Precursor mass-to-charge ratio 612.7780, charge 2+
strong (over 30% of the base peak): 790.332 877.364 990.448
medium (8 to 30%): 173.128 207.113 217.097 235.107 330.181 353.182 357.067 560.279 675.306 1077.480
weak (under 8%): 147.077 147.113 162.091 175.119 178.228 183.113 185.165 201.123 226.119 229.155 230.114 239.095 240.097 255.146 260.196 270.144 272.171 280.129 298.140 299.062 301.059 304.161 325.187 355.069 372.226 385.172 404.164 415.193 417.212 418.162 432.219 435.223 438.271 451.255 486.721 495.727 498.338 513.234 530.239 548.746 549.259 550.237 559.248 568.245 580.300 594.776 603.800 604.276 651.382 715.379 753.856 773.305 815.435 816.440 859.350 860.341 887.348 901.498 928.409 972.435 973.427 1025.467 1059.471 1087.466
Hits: {"FSLSDDQQER": "secure"}
Mods: none
Elemental formula: C50H77N15O21
Intensity explained: 73%
Protein's organism: Mus musculus
Observed mass: 1223.541 Da
Residues whose order the peaks leave open: none
Annotated peaks: {"173.128": "int. SL-CO", "175.119": "y1", "183.113": "int. SL-H2O", "201.123": "int. SL", "207.113": "a2", "217.097": "b2-H2O", "235.107": "b2", "304.161": "y2", "330.181": "b3-H2O", "415.193": "y3-NH3", "417.212": "b4-H2O", "432.219": "y3", "435.223": "b4", "486.721": "y8-H2O(2+)", "495.727": "y8(2+)", "530.239": "y9-H2O(2+)", "560.279": "y4", "675.306": "y5", "773.305": "y6-NH3", "790.332": "y6", "859.350": "y7-H2O", "860.341": "y7-NH3", "877.364": "y7", "972.435": "y8-H2O", "973.427": "y8-NH3", "990.448": "y8", "1059.471": "y9-H2O", "1077.480": "y9"}

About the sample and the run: Organism of origin: Mus musculus. Anti-FLAG M2 co-immunoprecipitation from nuclear extracts of Tbl1x-3xFlag trophoblast stem cells; on-bead trypsin/LysC digestion; nano RSLC coupled to Orbitrap Fusion Lumos or Q Exactive HF. Proteins were digested with trypsin. Acquired with HCD fragmentation.